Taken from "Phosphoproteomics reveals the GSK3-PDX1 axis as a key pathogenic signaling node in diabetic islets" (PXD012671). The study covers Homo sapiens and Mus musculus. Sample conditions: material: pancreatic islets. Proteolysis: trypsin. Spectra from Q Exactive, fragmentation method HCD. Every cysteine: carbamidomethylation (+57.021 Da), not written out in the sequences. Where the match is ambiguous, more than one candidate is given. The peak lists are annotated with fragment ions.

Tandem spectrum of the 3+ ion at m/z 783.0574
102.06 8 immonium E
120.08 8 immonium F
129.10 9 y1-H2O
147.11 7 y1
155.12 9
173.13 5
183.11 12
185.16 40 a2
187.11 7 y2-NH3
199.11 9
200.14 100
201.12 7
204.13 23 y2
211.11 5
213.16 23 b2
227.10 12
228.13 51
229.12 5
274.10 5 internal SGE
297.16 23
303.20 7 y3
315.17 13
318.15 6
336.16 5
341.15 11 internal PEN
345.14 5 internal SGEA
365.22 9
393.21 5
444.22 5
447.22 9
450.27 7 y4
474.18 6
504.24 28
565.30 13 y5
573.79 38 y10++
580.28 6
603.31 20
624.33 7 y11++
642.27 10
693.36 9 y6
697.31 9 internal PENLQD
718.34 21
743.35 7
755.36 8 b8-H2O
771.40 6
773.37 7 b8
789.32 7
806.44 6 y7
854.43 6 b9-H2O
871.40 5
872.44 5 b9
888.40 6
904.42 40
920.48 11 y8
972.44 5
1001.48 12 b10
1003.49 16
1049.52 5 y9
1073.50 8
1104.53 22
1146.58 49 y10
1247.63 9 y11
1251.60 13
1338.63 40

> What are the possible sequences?
IVSGEAESVEVTPENLQDFVGK
P(correct): 0.99

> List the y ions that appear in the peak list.
y1, y2, y3, y4, y5, y6, y7, y8, y9, y10 and y11.

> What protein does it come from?
Lon protease homolog, mitochondrial (LONP1, P36776, Homo sapiens), residues 727 to 748.